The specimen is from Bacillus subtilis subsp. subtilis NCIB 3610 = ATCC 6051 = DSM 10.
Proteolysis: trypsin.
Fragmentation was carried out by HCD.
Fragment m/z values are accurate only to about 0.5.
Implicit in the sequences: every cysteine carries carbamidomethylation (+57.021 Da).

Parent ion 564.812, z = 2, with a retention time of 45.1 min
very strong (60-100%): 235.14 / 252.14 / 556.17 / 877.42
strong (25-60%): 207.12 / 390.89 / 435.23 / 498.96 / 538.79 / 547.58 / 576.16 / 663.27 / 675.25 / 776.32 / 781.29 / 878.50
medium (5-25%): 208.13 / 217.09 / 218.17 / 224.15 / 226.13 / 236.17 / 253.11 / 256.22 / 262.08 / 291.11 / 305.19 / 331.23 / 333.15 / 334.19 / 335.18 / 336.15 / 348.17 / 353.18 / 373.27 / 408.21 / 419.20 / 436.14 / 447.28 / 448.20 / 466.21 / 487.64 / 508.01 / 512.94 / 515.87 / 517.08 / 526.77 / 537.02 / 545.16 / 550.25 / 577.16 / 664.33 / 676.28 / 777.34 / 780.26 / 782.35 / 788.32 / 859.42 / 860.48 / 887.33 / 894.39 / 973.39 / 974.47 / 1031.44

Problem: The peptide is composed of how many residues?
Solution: Residues: 9.

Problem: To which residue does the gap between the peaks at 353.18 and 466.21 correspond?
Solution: A residue mass of 113.08, that of leucine or isoleucine (L/I), matches the observed gap of 113.03.

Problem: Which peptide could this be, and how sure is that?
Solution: NHTIIDLFR
Confidence in the match: 99%

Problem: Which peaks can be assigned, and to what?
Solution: 235.14 b2-NH3, 877.42 y7, 252.14 b2, 556.17 p-H2O^2+, 776.32 y6, 435.23 y3, 878.50 y7 isotope, 663.27 y5, 508.01 y8^2+, 859.42 y7-H2O, 777.34 y6 isotope, 336.15 b3-NH3, 353.18 b3, 550.25 y4, 448.20 b4-H2O, 335.18 b3-H2O, 224.15 a2, 664.33 y5 isotope, 305.19 y2-NH3, 436.14 y3 isotope, 466.21 b4

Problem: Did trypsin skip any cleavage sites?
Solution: Missed cleavages: none.

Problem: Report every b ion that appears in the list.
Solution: b2, b3 and b4.

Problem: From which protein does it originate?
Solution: Plipastatin synthase subunit E (ppsE, O31827), residues 475 to 483.